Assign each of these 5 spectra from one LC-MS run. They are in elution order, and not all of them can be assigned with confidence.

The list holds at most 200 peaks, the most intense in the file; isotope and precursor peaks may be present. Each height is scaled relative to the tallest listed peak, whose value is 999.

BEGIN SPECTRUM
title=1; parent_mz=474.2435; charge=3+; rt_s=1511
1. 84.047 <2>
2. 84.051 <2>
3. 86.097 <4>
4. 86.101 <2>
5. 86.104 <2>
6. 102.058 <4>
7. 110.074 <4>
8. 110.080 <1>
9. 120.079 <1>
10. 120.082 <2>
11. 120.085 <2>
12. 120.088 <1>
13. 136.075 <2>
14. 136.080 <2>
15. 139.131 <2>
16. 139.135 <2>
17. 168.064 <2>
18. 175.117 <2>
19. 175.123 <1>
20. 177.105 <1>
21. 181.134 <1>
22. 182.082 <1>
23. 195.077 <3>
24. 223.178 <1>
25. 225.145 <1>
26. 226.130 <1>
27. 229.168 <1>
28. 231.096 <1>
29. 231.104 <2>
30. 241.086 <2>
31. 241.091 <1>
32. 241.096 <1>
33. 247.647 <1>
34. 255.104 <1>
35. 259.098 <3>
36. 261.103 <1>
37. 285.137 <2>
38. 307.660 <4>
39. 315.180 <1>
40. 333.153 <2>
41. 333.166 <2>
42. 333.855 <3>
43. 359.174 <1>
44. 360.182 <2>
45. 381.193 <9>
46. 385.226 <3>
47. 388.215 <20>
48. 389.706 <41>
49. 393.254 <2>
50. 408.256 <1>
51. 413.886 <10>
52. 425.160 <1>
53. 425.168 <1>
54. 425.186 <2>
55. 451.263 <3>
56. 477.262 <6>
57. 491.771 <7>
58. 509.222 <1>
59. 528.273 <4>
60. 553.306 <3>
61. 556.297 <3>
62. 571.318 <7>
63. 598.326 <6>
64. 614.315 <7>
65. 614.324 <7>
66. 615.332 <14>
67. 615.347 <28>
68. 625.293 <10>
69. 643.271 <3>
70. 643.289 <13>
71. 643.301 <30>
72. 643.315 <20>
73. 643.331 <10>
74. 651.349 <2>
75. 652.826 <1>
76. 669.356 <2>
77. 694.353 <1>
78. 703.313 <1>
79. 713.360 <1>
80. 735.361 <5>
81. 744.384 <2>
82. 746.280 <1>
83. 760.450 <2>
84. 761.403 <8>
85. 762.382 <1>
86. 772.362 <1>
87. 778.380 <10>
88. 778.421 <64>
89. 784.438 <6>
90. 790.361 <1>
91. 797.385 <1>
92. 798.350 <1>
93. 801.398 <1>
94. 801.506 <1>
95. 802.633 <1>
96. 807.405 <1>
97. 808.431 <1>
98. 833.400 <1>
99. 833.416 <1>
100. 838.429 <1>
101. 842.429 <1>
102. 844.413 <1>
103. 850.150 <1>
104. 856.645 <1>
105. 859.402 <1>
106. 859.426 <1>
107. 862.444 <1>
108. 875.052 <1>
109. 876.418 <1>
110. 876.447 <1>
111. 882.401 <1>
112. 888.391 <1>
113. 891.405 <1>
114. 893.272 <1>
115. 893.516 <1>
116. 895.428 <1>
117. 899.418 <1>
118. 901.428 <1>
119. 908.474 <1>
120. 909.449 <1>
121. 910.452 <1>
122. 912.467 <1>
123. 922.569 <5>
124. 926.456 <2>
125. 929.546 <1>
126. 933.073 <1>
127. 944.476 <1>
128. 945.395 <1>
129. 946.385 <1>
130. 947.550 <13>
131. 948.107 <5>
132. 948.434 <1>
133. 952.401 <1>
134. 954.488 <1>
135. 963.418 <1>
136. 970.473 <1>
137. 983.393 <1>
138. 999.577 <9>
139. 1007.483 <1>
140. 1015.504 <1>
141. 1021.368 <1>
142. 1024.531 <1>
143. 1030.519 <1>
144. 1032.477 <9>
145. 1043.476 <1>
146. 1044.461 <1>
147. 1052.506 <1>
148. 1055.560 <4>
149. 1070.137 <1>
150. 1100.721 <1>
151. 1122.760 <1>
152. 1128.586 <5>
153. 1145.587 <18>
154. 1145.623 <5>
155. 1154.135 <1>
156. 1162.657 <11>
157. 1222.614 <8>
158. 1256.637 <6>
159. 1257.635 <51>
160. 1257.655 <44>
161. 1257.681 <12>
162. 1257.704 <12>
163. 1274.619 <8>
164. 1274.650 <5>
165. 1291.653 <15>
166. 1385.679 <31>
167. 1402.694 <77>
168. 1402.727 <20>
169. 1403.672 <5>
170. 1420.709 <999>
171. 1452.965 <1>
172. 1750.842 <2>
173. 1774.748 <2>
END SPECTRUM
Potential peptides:
  EELRDFHRRY (0.60)
Ions assigned:
86.097  imm(L/I)
110.074  imm(H)
120.082  imm(F)
136.075  imm(Y)
182.082  y1
231.096  a2
241.086  b2-H2O
247.647  y3++
307.660  y4-NH3++
381.193  y5-NH3++
388.215  y8+++
389.706  y5++
477.262  y3-NH3
528.273  b4
614.315  y4-NH3
625.293  b5-H2O
643.301  b5
762.382  a6
772.362  b6-H2O
778.421  y5
790.361  b6
876.418  y6-NH3
1145.587  y8-NH3
1222.614  b9-NH3
1274.650  y9-NH3
1291.653  y9
1420.709  p

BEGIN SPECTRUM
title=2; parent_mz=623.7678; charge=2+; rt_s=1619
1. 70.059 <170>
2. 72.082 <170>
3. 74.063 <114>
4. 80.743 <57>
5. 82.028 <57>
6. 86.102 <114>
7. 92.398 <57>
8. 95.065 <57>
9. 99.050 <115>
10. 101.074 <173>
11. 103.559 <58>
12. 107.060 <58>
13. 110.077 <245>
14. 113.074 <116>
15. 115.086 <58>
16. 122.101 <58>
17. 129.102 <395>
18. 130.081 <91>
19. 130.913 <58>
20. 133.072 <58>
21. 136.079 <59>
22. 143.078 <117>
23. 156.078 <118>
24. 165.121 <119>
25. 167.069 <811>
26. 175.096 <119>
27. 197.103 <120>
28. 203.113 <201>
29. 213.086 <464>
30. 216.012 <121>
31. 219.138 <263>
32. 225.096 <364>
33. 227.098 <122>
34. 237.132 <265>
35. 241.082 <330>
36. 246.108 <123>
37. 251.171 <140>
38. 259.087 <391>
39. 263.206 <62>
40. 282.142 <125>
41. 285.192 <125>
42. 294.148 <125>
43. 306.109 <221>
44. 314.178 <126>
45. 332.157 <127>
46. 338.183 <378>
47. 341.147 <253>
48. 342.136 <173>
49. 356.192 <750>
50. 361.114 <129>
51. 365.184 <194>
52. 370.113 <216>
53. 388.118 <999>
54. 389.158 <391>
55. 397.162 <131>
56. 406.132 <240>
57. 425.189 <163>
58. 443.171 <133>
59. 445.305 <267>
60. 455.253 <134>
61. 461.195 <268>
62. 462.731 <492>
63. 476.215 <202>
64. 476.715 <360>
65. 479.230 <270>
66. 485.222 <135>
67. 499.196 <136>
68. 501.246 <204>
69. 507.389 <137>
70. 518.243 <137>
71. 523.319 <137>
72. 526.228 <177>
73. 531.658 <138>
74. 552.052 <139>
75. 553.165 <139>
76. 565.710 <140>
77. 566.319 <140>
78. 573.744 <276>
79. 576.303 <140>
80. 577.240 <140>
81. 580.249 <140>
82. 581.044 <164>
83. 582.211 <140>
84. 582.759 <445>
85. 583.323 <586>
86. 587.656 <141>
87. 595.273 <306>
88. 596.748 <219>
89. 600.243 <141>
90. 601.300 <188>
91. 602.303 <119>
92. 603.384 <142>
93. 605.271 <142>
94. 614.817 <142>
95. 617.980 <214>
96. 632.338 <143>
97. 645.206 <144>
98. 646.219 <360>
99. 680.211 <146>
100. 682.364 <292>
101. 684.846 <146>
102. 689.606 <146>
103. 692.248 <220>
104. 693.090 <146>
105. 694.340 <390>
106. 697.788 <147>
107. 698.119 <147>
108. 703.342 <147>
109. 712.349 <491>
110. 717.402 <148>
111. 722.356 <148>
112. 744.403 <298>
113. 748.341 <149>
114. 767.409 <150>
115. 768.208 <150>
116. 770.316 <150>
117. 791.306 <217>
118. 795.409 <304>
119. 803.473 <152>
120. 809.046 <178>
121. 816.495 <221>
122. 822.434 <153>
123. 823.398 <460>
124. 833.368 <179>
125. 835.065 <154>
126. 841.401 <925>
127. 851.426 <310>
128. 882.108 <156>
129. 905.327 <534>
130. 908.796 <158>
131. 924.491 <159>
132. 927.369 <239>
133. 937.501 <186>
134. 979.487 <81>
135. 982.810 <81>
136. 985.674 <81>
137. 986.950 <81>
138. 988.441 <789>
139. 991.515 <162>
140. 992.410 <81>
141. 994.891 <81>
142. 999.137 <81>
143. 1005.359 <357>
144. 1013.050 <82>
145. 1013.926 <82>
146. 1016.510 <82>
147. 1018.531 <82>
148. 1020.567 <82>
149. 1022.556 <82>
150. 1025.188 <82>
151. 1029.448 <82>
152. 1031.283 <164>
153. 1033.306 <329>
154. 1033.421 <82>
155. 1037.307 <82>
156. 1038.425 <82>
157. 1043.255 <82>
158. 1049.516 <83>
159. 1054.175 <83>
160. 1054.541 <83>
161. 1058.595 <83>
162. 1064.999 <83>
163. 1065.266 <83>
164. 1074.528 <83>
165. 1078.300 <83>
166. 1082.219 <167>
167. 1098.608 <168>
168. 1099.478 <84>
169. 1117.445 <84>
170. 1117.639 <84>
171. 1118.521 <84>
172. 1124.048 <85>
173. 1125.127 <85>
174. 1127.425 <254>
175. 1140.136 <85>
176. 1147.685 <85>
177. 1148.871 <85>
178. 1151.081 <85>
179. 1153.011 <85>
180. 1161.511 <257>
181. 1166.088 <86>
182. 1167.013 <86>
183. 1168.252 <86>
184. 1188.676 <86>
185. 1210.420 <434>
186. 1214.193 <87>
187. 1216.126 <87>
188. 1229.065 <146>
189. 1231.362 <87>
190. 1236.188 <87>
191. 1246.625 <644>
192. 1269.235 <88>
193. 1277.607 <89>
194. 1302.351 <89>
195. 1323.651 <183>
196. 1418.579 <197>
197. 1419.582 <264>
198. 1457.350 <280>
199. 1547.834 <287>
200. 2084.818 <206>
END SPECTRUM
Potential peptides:
  EEM[Oxidation]EEQVHSI (0.99)
Modified residues: oxidation on M3 | Formula: C50H79N13O22S | Share of listed intensity explained: 19% | Protein match: Kinesin-like protein KIF2C (KIF2C, Q99661) | Location: 167-176 | Organism: Homo sapiens | Order not shown by the fragments: S9-I10
Ions assigned:
72.082  imm(V)
219.138  y2
241.082  b2-H2O
338.183  y3-H2O
356.192  y3
388.118  b3-H2O
406.132  b3
455.253  y4
583.323  y5
694.340  y6-H2O
712.349  y6
823.398  y7-H2O
841.401  y7
988.441  y8
1099.478  y9-H2O

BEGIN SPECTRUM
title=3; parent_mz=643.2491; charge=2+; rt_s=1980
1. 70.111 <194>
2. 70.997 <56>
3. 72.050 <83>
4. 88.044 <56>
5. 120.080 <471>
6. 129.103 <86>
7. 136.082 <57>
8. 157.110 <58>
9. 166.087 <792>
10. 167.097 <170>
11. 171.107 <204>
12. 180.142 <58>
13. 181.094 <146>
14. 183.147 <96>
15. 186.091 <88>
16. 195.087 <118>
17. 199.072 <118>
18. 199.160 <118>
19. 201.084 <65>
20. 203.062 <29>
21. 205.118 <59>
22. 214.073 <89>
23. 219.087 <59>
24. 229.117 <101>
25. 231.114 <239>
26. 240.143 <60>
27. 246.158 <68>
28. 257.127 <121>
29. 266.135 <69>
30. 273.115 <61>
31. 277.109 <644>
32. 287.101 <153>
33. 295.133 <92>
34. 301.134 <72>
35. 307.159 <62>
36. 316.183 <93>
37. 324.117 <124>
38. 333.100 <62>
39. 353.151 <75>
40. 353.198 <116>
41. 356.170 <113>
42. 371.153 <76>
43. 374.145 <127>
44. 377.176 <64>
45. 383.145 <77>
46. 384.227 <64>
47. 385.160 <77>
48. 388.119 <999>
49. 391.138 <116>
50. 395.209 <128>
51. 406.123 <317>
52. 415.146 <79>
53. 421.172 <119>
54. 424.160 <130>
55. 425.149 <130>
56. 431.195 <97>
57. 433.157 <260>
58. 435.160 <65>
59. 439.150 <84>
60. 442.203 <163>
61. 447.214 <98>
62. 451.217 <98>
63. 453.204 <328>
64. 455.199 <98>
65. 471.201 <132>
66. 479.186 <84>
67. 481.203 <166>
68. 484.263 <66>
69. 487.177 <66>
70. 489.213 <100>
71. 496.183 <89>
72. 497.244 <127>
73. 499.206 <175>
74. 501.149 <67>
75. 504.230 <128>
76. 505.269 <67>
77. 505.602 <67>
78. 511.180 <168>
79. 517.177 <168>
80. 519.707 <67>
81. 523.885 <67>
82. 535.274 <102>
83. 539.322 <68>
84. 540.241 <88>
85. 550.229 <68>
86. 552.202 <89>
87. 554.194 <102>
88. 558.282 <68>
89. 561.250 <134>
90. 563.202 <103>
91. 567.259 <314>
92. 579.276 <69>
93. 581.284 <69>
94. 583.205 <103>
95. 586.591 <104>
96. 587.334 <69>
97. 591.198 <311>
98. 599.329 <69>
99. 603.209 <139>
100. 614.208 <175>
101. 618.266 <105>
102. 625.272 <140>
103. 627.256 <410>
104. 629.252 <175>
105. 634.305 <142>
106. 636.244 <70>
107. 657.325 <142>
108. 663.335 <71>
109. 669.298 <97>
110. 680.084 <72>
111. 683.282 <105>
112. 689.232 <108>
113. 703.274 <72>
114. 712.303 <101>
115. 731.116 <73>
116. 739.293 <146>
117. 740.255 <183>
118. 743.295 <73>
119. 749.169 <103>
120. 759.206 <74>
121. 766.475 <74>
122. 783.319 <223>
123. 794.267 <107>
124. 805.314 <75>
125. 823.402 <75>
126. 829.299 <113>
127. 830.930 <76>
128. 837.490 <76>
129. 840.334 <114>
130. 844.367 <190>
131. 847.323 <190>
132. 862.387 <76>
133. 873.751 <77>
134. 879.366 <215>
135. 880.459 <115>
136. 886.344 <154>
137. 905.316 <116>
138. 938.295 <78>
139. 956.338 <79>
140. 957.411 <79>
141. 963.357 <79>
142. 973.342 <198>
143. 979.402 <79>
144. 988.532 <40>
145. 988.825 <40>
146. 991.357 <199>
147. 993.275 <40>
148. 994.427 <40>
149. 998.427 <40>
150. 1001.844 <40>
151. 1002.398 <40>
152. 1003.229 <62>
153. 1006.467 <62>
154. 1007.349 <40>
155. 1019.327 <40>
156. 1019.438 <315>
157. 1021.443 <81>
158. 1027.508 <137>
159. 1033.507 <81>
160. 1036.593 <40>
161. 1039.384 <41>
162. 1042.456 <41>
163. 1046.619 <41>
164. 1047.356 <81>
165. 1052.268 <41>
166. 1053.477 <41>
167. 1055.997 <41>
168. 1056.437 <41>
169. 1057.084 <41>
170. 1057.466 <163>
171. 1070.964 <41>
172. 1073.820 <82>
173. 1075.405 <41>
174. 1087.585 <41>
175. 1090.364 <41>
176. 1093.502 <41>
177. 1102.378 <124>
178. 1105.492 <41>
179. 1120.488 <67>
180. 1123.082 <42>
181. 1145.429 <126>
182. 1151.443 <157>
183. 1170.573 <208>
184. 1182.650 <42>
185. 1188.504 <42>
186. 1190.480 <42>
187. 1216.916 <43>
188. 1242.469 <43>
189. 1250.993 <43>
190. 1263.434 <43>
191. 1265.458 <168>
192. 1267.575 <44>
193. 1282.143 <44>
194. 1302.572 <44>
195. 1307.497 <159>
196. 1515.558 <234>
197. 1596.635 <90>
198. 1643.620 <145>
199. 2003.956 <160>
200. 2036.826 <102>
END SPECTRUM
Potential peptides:
  EEM[Oxidation]PESGAGSEF (0.90)
Modified residues: oxidation on M3 | Formula: C52H76N12O24S | Share of listed intensity explained: 18% | Protein match: General transcription factor IIF subunit 1 (GTF2F1, P35269) | Location: 60-71 | Organism: Homo sapiens | Order not shown by the fragments: E1-M3, E5-A8, G9-S10
Ions assigned:
120.080  imm(F)
166.087  y1
295.133  y2
388.119  b3-H2O
406.123  b3
421.172  y4-H2O
614.208  b5-H2O
783.319  y8
829.299  b8-H2O
847.323  b8
886.344  b9-H2O
973.342  b10-H2O
991.357  b10
1102.378  b11-H2O

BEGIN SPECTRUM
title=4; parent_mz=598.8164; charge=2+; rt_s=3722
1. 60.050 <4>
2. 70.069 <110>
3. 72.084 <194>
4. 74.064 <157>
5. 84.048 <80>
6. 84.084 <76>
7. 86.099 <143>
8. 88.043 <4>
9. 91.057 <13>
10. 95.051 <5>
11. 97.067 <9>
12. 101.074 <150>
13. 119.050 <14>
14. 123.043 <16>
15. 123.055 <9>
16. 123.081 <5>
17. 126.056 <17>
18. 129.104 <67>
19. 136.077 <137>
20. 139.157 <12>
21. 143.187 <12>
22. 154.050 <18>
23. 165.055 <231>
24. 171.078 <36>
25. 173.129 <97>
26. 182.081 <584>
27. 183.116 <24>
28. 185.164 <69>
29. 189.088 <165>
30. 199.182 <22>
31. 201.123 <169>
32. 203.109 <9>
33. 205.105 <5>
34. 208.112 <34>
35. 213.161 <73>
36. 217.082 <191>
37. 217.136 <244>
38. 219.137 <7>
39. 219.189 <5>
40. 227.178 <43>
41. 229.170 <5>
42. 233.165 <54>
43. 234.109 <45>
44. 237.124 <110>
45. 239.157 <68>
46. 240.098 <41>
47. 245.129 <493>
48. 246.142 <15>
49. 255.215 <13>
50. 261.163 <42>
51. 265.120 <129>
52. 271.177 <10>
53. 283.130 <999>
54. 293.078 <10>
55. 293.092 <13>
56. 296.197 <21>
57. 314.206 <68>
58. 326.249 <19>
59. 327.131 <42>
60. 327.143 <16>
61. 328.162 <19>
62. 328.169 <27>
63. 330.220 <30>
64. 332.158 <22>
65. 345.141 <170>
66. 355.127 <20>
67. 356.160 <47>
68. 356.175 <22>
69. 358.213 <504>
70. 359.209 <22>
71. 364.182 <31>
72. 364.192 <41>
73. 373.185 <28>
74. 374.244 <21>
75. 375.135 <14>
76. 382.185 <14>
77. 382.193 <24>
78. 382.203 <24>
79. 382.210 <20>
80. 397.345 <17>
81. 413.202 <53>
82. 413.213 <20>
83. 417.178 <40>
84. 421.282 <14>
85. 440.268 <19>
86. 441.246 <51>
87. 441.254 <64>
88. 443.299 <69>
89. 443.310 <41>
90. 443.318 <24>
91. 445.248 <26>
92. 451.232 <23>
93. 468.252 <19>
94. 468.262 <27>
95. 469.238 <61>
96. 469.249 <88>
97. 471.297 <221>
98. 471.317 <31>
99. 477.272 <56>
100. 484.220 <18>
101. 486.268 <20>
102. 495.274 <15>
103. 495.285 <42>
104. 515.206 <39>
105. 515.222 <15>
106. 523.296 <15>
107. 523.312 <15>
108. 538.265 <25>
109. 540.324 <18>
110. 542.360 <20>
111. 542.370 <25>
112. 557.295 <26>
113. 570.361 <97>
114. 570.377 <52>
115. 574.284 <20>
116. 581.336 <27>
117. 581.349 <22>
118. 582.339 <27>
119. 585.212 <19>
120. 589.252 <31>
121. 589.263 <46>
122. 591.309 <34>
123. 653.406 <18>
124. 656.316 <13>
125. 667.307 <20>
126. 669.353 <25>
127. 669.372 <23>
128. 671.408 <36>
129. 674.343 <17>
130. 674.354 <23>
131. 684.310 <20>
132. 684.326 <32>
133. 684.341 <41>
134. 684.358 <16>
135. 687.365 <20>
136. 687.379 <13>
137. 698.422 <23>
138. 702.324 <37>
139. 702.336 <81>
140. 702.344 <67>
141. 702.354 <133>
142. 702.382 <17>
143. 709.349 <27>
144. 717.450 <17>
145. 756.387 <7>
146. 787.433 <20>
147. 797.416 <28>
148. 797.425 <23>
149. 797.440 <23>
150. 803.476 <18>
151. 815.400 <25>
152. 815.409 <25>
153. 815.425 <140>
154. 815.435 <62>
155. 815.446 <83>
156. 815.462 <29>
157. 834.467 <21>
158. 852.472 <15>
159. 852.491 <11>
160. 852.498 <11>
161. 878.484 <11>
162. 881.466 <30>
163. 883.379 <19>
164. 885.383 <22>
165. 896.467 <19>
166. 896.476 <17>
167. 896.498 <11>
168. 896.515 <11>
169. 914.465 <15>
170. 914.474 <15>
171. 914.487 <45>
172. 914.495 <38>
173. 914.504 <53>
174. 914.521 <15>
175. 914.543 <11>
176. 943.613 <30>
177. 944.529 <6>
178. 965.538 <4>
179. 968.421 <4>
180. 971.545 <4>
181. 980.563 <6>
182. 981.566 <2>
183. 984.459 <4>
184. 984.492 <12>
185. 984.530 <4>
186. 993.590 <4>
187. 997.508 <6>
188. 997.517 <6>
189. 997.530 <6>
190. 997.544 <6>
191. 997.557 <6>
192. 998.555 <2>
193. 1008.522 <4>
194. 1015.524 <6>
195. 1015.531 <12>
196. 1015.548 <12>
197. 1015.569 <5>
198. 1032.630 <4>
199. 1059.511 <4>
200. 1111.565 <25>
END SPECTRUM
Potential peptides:
  SEQPFLLVTY (0.99)
Modified residues: none | Formula: C57H85N11O17 | Share of listed intensity explained: 42% | Protein match: Dehydrogenase/reductase SDR family member 7 (DHRS7, Q9Y394) | Location: 287-296 | Organism: Homo sapiens | Order not shown by the fragments: S1-E2, P4-F5
Ions assigned:
86.099  imm(L/I)
136.077  imm(Y)
182.081  y1
189.088  a2
217.082  b2
265.120  y2-H2O
283.130  y2
296.197  internal LVT-H2O
314.206  internal LVT
327.131  b3-H2O
345.141  b3
358.213  internal PFL
364.182  y3-H2O
373.185  internal QPF
374.244  internal FLL
382.193  y3
471.297  internal PFLL
477.272  y4-H2O
486.268  internal QPFL
495.285  y4
570.361  internal PFLLV
589.263  b5
671.408  internal PFLLVT
674.354  a6
684.341  b6-H2O
702.344  b6
787.433  a7
797.416  b7-H2O
815.425  b7
834.467  y7-H2O
852.491  y7
896.498  b8-H2O
914.495  b8
980.563  y8
981.566  y8 isotope
997.530  b9-H2O
1015.548  b9

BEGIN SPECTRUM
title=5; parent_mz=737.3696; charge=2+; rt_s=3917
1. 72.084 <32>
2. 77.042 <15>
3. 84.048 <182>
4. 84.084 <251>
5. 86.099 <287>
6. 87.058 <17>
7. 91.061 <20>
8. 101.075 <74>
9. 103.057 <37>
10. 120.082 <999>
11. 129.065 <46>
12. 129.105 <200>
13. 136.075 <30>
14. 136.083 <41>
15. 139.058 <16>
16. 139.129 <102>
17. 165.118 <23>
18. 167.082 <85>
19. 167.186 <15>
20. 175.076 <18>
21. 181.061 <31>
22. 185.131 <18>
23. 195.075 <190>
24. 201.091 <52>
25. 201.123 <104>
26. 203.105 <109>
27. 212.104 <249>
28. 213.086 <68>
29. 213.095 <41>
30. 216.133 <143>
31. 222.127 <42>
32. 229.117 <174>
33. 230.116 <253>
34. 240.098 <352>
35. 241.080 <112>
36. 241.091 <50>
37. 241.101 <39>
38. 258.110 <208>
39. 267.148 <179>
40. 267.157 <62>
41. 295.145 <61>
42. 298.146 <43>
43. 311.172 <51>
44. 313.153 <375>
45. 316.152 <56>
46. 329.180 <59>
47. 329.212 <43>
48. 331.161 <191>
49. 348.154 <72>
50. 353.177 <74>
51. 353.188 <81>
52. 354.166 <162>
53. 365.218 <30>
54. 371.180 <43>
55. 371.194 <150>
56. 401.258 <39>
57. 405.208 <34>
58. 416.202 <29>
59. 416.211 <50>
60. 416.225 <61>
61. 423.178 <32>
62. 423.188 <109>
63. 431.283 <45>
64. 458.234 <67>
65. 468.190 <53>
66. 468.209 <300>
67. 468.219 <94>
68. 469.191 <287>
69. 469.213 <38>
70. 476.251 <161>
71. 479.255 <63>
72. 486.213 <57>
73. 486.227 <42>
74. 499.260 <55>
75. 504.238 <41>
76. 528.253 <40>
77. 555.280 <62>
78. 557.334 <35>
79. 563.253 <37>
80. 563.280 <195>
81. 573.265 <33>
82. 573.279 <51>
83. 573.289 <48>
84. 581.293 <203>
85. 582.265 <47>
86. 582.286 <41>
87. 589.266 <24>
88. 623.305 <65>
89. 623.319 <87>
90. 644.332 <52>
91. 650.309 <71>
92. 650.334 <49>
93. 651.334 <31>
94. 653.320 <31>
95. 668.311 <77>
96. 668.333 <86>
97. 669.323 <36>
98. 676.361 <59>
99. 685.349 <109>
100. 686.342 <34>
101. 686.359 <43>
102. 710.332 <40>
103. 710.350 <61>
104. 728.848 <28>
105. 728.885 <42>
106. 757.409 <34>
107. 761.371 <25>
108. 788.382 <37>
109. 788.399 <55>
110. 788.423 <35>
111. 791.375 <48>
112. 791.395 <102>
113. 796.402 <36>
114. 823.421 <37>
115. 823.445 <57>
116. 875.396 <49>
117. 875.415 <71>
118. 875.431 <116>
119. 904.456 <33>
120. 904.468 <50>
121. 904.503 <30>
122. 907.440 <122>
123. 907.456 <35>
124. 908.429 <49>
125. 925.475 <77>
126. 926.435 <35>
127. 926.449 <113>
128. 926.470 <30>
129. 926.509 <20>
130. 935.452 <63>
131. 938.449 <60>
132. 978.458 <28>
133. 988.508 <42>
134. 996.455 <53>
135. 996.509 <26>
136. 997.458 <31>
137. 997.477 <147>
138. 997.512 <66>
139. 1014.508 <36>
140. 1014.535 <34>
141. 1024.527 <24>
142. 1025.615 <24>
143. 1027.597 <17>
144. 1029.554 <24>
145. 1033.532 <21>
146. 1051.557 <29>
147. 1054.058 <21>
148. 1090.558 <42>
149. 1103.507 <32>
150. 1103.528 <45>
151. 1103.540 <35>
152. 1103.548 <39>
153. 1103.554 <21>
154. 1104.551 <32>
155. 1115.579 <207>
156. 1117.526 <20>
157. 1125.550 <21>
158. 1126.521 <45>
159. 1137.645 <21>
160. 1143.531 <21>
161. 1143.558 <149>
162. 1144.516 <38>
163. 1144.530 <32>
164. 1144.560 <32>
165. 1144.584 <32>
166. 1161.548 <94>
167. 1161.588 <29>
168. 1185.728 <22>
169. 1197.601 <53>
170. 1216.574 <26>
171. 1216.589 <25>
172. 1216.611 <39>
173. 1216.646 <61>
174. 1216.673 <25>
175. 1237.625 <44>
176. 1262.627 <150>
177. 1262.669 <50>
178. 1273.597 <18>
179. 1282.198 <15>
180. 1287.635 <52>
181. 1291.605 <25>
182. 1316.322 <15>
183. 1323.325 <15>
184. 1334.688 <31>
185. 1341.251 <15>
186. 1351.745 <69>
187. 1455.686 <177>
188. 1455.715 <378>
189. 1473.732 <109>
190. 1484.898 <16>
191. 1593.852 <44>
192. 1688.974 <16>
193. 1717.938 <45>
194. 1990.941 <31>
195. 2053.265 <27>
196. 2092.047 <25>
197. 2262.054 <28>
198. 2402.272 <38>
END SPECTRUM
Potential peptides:
  QELDLSKEAFFF (0.99)
Modified residues: none | Formula: C70H100N14O21 | Share of listed intensity explained: 39% | Protein match: Type II inositol 1,4,5-trisphosphate 5-phosphatase (INPP5B, P32019) | Location: 382-393 | Organism: Homo sapiens | Order not shown by the fragments: Q1-E2, K7-A9
Ions assigned:
86.099  imm(L/I)
120.082  imm(F)
230.116  a2
240.098  b2-H2O
241.080  b2-NH3
241.101  b2-H2O isotope
258.110  b2
295.145  y2-H2O
311.172  internal KEA-H2O
313.153  y2
316.152  internal DLS
329.180  internal KEA
348.154  internal EAF
353.177  b3-H2O
354.166  b3-NH3
371.194  b3
468.209  b4-H2O
469.191  b4-NH3
469.213  b4-H2O isotope
476.251  internal KEAF
486.213  b4
581.293  b10++
582.286  b5-NH3
668.333  b6-H2O
669.323  b6-NH3
686.342  b6
728.848  p-NH3++
788.399  y6
875.431  y7
925.475  b8-H2O
926.449  b8-NH3
926.470  b8-H2O isotope
988.508  y8
996.509  b9-H2O
997.477  b9-NH3
1014.508  b9
1103.528  y9
1143.558  b10-H2O
1144.560  b10-H2O isotope
1161.588  b10
1216.646  y10
1291.605  b11-NH3
1473.732  p

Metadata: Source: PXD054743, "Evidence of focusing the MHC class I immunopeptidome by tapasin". Species sampled: Homo sapiens. The study asks whether the peptide-editing chaperone tapasin focuses the MHC class I peptide repertoire toward high-affinity ligands. MHC class I peptides were eluted from 721.220 cells engineered to express tapasin and one of three closely related allomorphs: HLA-B*44:02 (tapasin dependent), HLA-B*44:05 (tapasin independent) or HLA-B*44:05 W147A (tapasin dependent). The peptides of each line were fractionated into pools and analysed by mass spectrometry. The sample: strain: LCL 721.220; material: B-lymphoblast cell line; genotype: HLA-B*44:02 with tapasin; extract: MHC class I immunoaffinity purified peptides, acid eluted; fraction: 1. Measurement was carried out with no protease digestion. Measurements were performed with TripleTOF 5600 as the instrument.